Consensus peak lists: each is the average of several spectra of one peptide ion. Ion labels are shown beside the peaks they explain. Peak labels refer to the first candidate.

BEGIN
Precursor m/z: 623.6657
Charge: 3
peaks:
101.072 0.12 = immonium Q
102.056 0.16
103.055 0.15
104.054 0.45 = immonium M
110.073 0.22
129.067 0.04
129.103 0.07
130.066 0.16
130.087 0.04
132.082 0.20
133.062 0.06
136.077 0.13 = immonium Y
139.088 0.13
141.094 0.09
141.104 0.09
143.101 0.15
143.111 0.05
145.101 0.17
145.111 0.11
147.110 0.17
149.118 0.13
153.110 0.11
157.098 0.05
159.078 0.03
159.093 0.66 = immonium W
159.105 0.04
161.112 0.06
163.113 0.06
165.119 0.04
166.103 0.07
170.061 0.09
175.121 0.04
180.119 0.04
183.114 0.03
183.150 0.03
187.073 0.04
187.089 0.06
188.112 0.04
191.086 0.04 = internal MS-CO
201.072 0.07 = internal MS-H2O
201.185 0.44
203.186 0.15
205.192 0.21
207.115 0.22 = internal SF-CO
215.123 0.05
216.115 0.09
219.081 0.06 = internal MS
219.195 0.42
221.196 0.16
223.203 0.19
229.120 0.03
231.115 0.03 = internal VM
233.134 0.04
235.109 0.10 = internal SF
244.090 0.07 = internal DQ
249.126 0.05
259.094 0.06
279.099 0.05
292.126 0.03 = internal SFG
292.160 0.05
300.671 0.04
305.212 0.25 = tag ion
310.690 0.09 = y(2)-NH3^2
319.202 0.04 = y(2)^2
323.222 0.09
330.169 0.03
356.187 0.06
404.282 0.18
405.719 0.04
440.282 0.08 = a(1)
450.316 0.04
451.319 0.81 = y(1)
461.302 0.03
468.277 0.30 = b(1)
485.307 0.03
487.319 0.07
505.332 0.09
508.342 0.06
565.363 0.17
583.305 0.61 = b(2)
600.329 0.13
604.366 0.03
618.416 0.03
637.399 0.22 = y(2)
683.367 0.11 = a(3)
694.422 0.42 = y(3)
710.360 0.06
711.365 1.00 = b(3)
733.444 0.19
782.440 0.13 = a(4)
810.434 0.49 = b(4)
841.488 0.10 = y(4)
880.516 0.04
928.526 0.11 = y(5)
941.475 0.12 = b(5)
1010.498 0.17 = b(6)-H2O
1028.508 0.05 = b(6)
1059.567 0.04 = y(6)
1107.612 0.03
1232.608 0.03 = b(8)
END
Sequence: (+304.21)-YDQVMSFGWK(+304.21)
Certainty: 0.99
Could also be: none found
Chemical formula: C73[13C]14H129N19[15N]2O22S | Calculated mass: 1867.9752 Da | Share of listed intensity explained: 53% | Cleavages seen: 9 of 9 | Protein match: NADH-quinone oxidoreductase subunit H (nuoH, P0AFD4) | Species: Escherichia coli | Order not fixed by the main ion series: none

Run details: Sample source (organism): Escherichia coli. Fragmentation: HCD.